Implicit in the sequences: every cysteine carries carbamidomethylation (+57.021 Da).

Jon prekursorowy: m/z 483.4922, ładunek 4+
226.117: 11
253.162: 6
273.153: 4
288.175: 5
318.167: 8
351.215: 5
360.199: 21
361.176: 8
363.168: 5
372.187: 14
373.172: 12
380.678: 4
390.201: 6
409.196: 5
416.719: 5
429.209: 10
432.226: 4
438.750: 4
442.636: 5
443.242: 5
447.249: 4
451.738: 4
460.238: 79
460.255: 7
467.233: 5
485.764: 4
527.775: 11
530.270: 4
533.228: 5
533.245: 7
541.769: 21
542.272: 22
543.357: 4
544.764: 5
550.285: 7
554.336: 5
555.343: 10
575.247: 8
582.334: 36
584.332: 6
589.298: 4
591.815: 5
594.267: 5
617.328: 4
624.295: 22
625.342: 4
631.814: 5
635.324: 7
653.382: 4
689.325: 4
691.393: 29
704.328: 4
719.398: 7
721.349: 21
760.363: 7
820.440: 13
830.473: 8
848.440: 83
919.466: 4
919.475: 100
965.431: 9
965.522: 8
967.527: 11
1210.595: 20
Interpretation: LRPSAGHEAYQPYAQDK
Estimated confidence: almost certain, 99%
PTMs: none | Molecular formula: C85H127N25O27 | Explained intensity: 71% | Bond coverage: 8 of 16 | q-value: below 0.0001 | Protein's organism: Caulobacter vibrioides | Observed mass: 1929.940 Da
Assignments:
226.117: 11 int QP
253.162: 6 b2-NH3
273.153: 4 unknown
288.175: 5 unknown
318.167: 8 unknown
351.215: 5 unknown
360.199: 21 b7++
361.176: 8 y6++
363.168: 5 int AYQ
372.187: 14 y3-H2O
373.172: 12 y3-NH3
380.678: 4 unknown
390.201: 6 y3
409.196: 5 unknown
416.719: 5 unknown
429.209: 10 unknown
432.226: 4 unknown
438.750: 4 unknown
442.636: 5 unknown
443.242: 5 unknown
447.249: 4 unknown
451.738: 4 unknown
460.238: 79 b9++
460.255: 7 unknown
467.233: 5 unknown
485.764: 4 unknown
527.775: 11 unknown
530.270: 4 unknown
533.228: 5 unknown
533.245: 7 y9-H2O++
541.769: 21 b10++
542.272: 22 b10++ isotope
543.357: 4 unknown
544.764: 5 unknown
550.285: 7 unknown
554.336: 5 a6
555.343: 10 unknown
575.247: 8 int PYAQD
582.334: 36 b6
584.332: 6 unknown
589.298: 4 unknown
591.815: 5 unknown
594.267: 5 unknown
617.328: 4 unknown
624.295: 22 y5
625.342: 4 unknown
631.814: 5 unknown
635.324: 7 unknown
653.382: 4 unknown
689.325: 4 unknown
691.393: 29 a7
704.328: 4 y6-NH3
719.398: 7 b7
721.349: 21 y6
760.363: 7 unknown
820.440: 13 a8
830.473: 8 unknown
848.440: 83 b8
919.466: 4 unknown
919.475: 100 b9
965.431: 9 unknown
965.522: 8 unknown
967.527: 11 unknown
1210.595: 20 b11

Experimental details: The sample was sourced from Caulobacter vibrioides NA1000. Digestion protease: trypsin. Note that the instrument was timsTOF Pro.